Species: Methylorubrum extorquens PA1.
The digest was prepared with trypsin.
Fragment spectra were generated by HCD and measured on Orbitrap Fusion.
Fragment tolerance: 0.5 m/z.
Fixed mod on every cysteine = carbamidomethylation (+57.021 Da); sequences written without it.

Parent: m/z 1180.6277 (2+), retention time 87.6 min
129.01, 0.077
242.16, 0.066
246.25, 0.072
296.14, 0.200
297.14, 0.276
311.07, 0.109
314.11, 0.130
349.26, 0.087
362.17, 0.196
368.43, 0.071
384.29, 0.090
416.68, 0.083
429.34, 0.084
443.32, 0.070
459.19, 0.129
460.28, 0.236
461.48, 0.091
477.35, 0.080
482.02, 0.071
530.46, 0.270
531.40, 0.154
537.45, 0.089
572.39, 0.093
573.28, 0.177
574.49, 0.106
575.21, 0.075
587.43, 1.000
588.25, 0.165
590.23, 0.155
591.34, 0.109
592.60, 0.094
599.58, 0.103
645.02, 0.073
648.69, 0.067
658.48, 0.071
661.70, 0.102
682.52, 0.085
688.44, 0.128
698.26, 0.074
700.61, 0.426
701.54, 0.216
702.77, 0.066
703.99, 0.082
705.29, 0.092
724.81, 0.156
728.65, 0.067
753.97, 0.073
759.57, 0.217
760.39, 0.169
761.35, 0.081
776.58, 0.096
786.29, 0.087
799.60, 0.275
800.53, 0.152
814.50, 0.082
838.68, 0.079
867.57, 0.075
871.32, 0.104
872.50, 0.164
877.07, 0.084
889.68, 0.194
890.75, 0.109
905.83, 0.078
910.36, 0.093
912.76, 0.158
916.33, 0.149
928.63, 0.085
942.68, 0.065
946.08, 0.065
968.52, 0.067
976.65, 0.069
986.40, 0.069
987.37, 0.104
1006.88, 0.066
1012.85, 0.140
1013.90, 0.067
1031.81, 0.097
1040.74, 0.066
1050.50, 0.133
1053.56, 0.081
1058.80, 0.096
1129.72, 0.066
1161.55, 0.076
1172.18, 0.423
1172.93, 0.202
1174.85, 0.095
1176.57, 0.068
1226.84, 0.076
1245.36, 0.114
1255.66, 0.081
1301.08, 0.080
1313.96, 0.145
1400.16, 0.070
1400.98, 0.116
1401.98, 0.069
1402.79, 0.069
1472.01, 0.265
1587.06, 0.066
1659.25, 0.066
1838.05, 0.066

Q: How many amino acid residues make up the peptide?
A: The peptide has 24 residues.

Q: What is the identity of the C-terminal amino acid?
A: Residue: lysine (K).

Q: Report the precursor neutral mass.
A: Using (m/z − 1.00728) × 2, the mass is 2359.241 Da.

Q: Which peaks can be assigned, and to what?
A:
362.17,y4+
530.46,y6+
587.43,y7+
700.61,y8+
799.60,y9+
912.76,y10+
1226.84,y13+
1313.96,y14+
1400.98,y15+
1472.01,y16+
314.11,b3+
477.35,b4+
590.23,b5+
705.29,b6+
776.58,b7+
889.68,b8+
682.52,y8-H2O+
648.69,y14-H2O++
297.14,b3-NH3+
459.19,b4-H2O+
460.28,b4-NH3+
572.39,b5-H2O+
573.28,b5-NH3+
688.44,b6-NH3+
759.57,b7-NH3+
872.50,b8-NH3+
588.25,y7+ M+1
701.54,y8+ M+1
800.53,y9+ M+1
890.75,b8+ M+1
1401.98,y15+ M+1

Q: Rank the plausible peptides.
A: QGQYLDALASSSQVIVLGPAGTGK
How sure: 0.99

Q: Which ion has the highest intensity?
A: At m/z 587.43 the ion is y7+, which denotes the last 7 residues (GPAGTGK), charge 1+.

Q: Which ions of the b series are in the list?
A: b3, b4, b5, b6, b7 and b8.

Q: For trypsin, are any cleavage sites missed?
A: Missed sites: 0.